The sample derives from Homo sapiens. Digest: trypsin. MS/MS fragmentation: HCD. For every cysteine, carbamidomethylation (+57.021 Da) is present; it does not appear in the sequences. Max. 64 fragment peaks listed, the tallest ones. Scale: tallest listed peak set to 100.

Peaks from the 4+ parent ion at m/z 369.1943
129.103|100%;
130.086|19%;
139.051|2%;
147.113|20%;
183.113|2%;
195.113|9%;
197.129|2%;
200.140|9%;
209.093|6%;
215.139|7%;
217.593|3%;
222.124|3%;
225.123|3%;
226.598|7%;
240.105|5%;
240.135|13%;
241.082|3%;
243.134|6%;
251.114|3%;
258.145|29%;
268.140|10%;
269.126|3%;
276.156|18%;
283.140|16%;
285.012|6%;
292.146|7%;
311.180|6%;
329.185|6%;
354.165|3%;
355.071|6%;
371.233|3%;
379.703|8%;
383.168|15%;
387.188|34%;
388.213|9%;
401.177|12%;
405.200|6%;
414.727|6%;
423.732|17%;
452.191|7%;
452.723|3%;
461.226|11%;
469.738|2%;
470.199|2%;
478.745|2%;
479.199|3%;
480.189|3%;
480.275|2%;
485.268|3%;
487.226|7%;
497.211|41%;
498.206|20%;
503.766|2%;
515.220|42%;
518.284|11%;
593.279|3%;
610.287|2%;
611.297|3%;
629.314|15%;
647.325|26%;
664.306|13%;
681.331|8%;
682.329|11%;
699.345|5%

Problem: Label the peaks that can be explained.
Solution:
- 129.103: y1-H2O
- 130.086: y1-NH3
- 147.113: y1
- 200.140: internal AK
- 215.139: internal EL-CO
- 225.123: internal EL-H2O
- 243.134: internal EL
- 258.145: y2-H2O
- 268.140: b2-H2O
- 269.126: b2-NH3
- 276.156: y2
- 329.185: internal AKE
- 371.233: internal KEL
- 379.703: y6-NH3 2+
- 383.168: b3-H2O
- 387.188: y3-H2O
- 388.213: y6 2+
- 401.177: b3
- 405.200: y3
- 414.727: y7-H2O 2+
- 423.732: y7 2+
- 469.738: b8-H2O 2+
- 478.745: b8 2+
- 480.275: y8 2+
- 487.226: a4
- 497.211: b4-H2O
- 515.220: b4
- 518.284: y4
- 629.314: y5-H2O
- 647.325: y5
- 681.331: b6-H2O
- 699.345: b6

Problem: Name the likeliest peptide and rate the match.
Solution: ERDNLAKELEEK (prob. 0.99)

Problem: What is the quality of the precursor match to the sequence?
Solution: The expected m/z is 369.1940, making the error +0.7 ppm.

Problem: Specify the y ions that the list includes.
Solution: y1, y2, y3, y4, y5, y6, y7 and y8.

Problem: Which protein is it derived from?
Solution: Plasmalemma vesicle-associated protein (PLVAP, Q9BX97), residues 357 to 368.